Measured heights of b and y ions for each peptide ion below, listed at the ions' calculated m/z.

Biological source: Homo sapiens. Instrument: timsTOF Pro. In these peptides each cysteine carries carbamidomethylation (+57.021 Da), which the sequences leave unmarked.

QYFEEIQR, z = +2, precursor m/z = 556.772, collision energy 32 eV
984.479 : 485 (y7+)
821.415 : 1000 (y6+)
674.347 : 866 (y5+)
568.240 : 589 (b4+)
545.304 : 567 (y4+)
416.262 : 545 (y3+)
303.178 : 396 (y2+)

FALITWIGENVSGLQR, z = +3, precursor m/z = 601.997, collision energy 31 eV
1072.575 : 510 (y10+)
959.490 : 461 (y9+)
845.492 : 531 (b7+)
773.426 : 308 (y7+)
732.408 : 280 (b6+)
659.383 : 776 (y6+)
560.315 : 1000 (y5+)
546.329 : 874 (b5+)
473.283 : 364 (y4+)
445.281 : 602 (b4+)
332.197 : 552 (b3+)

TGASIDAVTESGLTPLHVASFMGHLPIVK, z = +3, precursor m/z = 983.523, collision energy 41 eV
1316.712 : 865 (y25++)
1260.170 : 721 (y24++)
1202.656 : 442 (y23++)
1167.138 : 961 (y22++)
1117.604 : 510 (y21++)
1032.484 : 548 (b11+)
959.043 : 1000 (y18++)
894.523 : 625 (y8+)
816.410 : 596 (b9+)
715.362 : 644 (b8+)
616.294 : 731 (b7+)
569.402 : 933 (y5+)
545.257 : 567 (b6+)
456.318 : 760 (y4+)
430.230 : 606 (b5+)

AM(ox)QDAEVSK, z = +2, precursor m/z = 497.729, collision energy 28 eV
923.414 : 356 (y8+)
776.378 : 463 (y7+)
648.320 : 1000 (y6+)
533.293 : 384 (y5+)
533.202 : 311 (b5+)
462.256 : 695 (y4+)
333.213 : 469 (y3+)

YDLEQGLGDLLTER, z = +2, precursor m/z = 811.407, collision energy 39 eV
1343.717 : 237 (y12+)
1230.632 : 597 (y11+)
1217.605 : 417 (b11+)
1101.590 : 935 (y10+)
973.531 : 532 (y9+)
916.510 : 532 (y8+)
876.410 : 856 (b8+)
803.426 : 561 (y7+)
746.404 : 388 (y6+)
706.304 : 684 (b6+)
649.283 : 576 (b5+)
631.377 : 906 (y5+)
521.224 : 669 (b4+)
518.293 : 511 (y4+)
405.209 : 503 (y3+)
392.182 : 1000 (b3+)

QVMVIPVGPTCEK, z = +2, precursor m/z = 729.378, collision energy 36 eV
1230.622 : 385 (y11+)
1099.582 : 402 (y10+)
1000.513 : 1000 (y9+)
887.429 : 624 (y8+)
790.376 : 385 (y7+)
767.448 : 197 (b7+)
691.308 : 761 (y6+)
634.286 : 803 (y5+)
571.327 : 692 (b5+)
436.186 : 846 (y3+)

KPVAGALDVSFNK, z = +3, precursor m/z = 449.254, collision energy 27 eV
851.499 : 224 (b9+)
822.436 : 250 (y7+)
752.430 : 488 (b8+)
709.352 : 273 (y6+)
637.403 : 323 (b7+)
594.325 : 259 (y5+)
524.319 : 1000 (b6+)
495.256 : 241 (y4+)
453.282 : 291 (b5+)
408.224 : 512 (y3+)
396.261 : 432 (b4+)
325.223 : 276 (b3+)
261.156 : 332 (y2+)
226.155 : 318 (b2+)

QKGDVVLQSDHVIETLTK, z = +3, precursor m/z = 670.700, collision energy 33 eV
1270.664 : 464 (y11+)
1142.605 : 225 (y10+)
1070.548 : 435 (b10+)
1055.573 : 478 (y9+)
877.470 : 993 (y16++)
848.959 : 877 (y15++)
825.428 : 985 (b15++)
803.487 : 1000 (y7+)
741.912 : 696 (y13++)
704.419 : 304 (y6+)
635.836 : 747 (y11++)
627.346 : 478 (b6+)
604.307 : 964 (b11++)
591.335 : 747 (y5+)
528.278 : 790 (b5+)
470.777 : 790 (y8++)
462.292 : 667 (y4+)

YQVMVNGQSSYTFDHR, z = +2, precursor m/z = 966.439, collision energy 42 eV
1410.640 : 773 (y12+)
1311.571 : 619 (y11+)
1012.448 : 866 (y8+)
925.416 : 649 (y7+)
920.429 : 526 (b8+)
838.384 : 711 (y6+)
792.371 : 660 (b7+)
735.349 : 907 (b6+)
675.321 : 742 (y5+)
621.307 : 670 (b5+)
391.198 : 917 (b3+)
312.178 : 979 (y2+)
292.129 : 1000 (b2+)

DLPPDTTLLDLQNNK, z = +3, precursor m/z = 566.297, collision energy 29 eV
1159.632 : 376 (y10+)
1081.541 : 354 (b10+)
957.536 : 529 (y8+)
853.430 : 344 (b8+)
844.452 : 222 (y7+)
740.346 : 354 (b7+)
734.886 : 984 (y13++)
731.368 : 1000 (y6+)
686.359 : 789 (y12++)
639.298 : 307 (b6+)
616.341 : 646 (y5+)
503.257 : 381 (y4+)
422.730 : 561 (y7++)
375.199 : 487 (y3+)

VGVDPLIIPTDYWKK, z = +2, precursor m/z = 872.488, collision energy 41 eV
937.478 : 796 (y7+)
840.425 : 549 (y6+)
807.497 : 894 (b8+)
694.413 : 1000 (b7+)
581.329 : 611 (b6+)
468.245 : 513 (b5+)

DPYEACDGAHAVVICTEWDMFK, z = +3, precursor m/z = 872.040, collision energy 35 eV
1427.670 : 663 (y11+)
1328.601 : 227 (y10+)
1229.533 : 365 (y9+)
1119.984 : 348 (y19++)
1116.449 : 392 (y8+)
1055.463 : 890 (y18++)
1019.945 : 326 (y17++)
956.418 : 376 (y7+)
749.835 : 448 (b14++)
736.261 : 343 (b6+)
693.293 : 475 (b13++)
664.804 : 630 (y10++)
643.759 : 619 (b12++)
615.270 : 840 (y9++)
594.225 : 431 (b11++)
576.230 : 575 (b5+)
558.706 : 520 (b10++)
540.249 : 425 (y4+)
505.193 : 520 (b4+)
425.222 : 470 (y3+)
376.150 : 481 (b3+)
213.087 : 1000 (b2+)

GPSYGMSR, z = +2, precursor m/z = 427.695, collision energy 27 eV
797.361 : 48 (y7+)
700.308 : 1000 (y6+)
613.276 : 931 (y5+)
450.213 : 442 (y4+)
393.191 : 242 (y3+)
242.114 : 169 (b3+)

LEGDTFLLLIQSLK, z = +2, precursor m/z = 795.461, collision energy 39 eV
1347.788 : 305 (y12+)
1175.740 : 335 (y10+)
1074.692 : 285 (y9+)
927.624 : 410 (y8+)
889.467 : 140 (b8+)
814.540 : 430 (y7+)
776.383 : 350 (b7+)
701.456 : 250 (y6+)
663.298 : 450 (b6+)
588.372 : 1000 (y5+)
475.287 : 355 (y4+)
415.182 : 150 (b4+)